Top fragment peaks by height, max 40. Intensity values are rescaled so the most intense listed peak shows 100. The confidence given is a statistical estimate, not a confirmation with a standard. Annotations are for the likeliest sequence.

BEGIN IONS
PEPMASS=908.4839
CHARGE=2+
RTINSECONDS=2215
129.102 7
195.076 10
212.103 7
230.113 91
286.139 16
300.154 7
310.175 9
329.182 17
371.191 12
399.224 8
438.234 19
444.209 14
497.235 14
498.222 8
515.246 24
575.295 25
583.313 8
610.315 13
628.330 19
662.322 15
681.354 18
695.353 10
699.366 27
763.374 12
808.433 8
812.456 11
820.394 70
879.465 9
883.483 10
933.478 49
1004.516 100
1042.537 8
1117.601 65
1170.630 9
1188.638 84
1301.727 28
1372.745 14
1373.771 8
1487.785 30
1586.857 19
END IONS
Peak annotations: 310.175 y2, 438.234 y4, 575.295 y5, 662.322 y6, 763.374 y7, 820.394 y8, 933.478 y9, 1004.516 y10, 1117.601 y11, 1188.638 y12, 1301.727 y13, 1487.785 y15, 1586.857 y16, 230.113 b2, 329.182 b3, 444.209 b4, 515.246 b5, 628.330 b6, 699.366 b7, 812.456 b8, 883.483 b9, 129.102 y1-H2O, 1170.630 y12-H2O, 212.103 b2-H2O, 497.235 b5-H2O, 498.222 b5-NH3, 610.315 b6-H2O, 681.354 b7-H2O, 286.139 internal-VDA, 300.154 internal-DAL, 371.191 internal-DALA, 399.224 internal-VDAL
Call: TQVDALAIAIGTSHGAYK (confidence 0.99)
Mods: none | Theoretical neutral mass: 1814.9527 Da | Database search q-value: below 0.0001 | Measured neutral mass: 1814.953 Da | Residues the ladder does not order: T1-Q2, G15-A16, Y17-K18

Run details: The peptides result from digestion with trypsin. The instrument in this experiment was Q Exactive.